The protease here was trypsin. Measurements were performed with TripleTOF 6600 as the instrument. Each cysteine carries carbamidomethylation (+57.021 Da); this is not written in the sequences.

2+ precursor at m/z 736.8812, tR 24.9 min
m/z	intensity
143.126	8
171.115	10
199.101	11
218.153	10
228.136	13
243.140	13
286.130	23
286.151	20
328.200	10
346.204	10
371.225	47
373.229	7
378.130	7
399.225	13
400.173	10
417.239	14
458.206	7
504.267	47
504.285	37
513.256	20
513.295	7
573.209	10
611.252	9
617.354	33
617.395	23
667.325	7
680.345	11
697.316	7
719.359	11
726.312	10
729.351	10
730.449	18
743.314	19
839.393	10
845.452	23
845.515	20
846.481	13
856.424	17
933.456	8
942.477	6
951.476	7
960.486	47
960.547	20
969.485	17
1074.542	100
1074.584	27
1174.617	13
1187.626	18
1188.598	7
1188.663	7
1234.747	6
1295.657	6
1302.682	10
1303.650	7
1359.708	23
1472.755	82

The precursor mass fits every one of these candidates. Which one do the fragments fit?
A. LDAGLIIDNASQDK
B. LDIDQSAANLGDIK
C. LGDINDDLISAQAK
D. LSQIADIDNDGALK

Candidate C: LGDINDDLISAQAK. Matched ions (b and y): 2 for A, 2 for B, 20 for C and 6 for D.

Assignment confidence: high
Explained peaks: b2 at 171.115, y2 at 218.153, internal IN at 228.136, b3 at 286.130, y3-H2O at 328.200, y3 at 346.204, a4 at 371.225, b4 at 399.225, y4 at 417.239, y5 at 504.285, b5 at 513.256, b6-NH3 at 611.252, y6 at 617.354, y13(2+) at 680.345, b7-NH3 at 726.312, y7 at 730.449, b7 at 743.314, b8-NH3 at 839.393, y8 at 845.452, b8 at 856.424, y9-H2O at 942.477, b9-H2O at 951.476, y9 at 960.486, b9 at 969.485, y10 at 1074.542, y11 at 1187.626, y12 at 1302.682, y13 at 1359.708, parent at 1472.755